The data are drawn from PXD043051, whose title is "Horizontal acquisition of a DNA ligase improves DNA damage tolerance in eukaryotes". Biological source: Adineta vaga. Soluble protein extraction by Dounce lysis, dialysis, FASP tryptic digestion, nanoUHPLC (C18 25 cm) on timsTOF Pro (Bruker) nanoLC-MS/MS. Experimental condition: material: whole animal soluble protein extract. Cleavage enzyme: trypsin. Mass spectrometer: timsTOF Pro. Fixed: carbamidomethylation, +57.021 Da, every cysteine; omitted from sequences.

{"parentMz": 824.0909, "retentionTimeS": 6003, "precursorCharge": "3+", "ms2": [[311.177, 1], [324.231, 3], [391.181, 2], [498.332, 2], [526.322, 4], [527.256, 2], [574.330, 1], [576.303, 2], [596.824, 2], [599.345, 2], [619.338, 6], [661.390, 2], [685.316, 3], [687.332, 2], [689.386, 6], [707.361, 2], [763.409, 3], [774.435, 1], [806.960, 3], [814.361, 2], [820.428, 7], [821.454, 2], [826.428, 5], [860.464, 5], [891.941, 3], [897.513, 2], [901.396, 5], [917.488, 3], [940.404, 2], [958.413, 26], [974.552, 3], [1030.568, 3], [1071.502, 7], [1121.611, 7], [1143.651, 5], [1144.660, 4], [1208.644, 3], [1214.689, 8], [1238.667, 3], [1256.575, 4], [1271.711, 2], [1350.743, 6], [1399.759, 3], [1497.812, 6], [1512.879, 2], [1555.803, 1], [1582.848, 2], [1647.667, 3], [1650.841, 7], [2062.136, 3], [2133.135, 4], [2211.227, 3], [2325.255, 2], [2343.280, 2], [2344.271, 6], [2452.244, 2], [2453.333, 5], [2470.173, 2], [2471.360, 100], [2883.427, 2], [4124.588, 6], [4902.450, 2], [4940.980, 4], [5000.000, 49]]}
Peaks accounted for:
m/z 391.18: y3
m/z 685.32: y5
m/z 814.36: y6
m/z 901.40: y7
m/z 958.41: y8
m/z 1071.50: y9
m/z 1256.58: y11
m/z 1650.84: y15
m/z 526.32: b5
m/z 689.39: b6
m/z 820.43: b7
m/z 917.49: b8
m/z 1030.57: b9
m/z 1143.65: b10
m/z 1214.69: b11
m/z 1271.71: b12
m/z 1399.76: b13
m/z 940.40: y8-H2O
m/z 527.26: y9-H2O(2+)
m/z 498.33: a5
m/z 661.39: a6
m/z 324.23: int PLL
m/z 1144.66: b10 isotope
Candidates:
- LGIIEYMPLLAGQLGSEFFDEK, probability 99%
Calculated monoisotopic mass: 2469.2501 Da; Intensity explained: 29%; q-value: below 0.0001; Neutral mass: 2469.251 Da; Stretches of unproven order: L1-E5, D20-K22
Probable co-eluting peptide: KPLVELAFDSHIFLSLSQALDK [z=3] - y7 774.44, y9 974.55, b12 1350.74, b13 1497.81, y19 2133.14, b21 2325.26